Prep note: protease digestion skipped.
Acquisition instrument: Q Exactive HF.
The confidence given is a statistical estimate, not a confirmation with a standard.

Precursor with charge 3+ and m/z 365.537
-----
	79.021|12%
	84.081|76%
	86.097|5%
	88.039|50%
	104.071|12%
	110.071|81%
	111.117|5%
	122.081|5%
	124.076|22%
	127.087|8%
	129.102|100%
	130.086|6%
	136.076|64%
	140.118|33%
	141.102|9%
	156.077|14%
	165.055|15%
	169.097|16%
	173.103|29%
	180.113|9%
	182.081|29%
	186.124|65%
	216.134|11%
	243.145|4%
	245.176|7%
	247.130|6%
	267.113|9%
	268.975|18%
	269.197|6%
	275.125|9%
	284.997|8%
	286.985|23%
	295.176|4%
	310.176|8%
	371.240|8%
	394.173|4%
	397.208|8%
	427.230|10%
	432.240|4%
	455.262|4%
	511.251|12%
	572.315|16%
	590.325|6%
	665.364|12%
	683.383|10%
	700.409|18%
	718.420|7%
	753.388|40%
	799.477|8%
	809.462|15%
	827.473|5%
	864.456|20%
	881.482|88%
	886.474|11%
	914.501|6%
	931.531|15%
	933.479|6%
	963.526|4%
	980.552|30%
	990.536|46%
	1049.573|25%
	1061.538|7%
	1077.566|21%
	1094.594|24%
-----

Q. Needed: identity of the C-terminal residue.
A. Tyrosine (Y).

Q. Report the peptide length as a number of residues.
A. 10 amino acid residues.

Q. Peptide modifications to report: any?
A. No reportable modification.

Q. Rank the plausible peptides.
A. NVKGGKNSKY
Confidence in the match: 0.99
Other contenders: none in contention

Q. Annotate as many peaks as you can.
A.
- 881.482: y8
- 84.081: K-NH3 immonium
- 186.124: a2
- 136.076: Y immonium
- 753.388: y7
- 980.552: y9
- 182.081: y1
- 1094.594: precursor
- 864.456: y8-NH3
- 511.251: y4
- 371.240: internal-KGGK
- 310.176: y2
- 397.208: y3
- 963.526: y9-NH3
- 243.145: internal-KGG
- 432.240: y8-H2O(2+)

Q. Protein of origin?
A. E3 ubiquitin-protein ligase UHRF1 (UHRF1, Q96T88, Homo sapiens), residues 538 to 547.

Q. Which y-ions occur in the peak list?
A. y1, y2, y3, y4, y7, y8 and y9.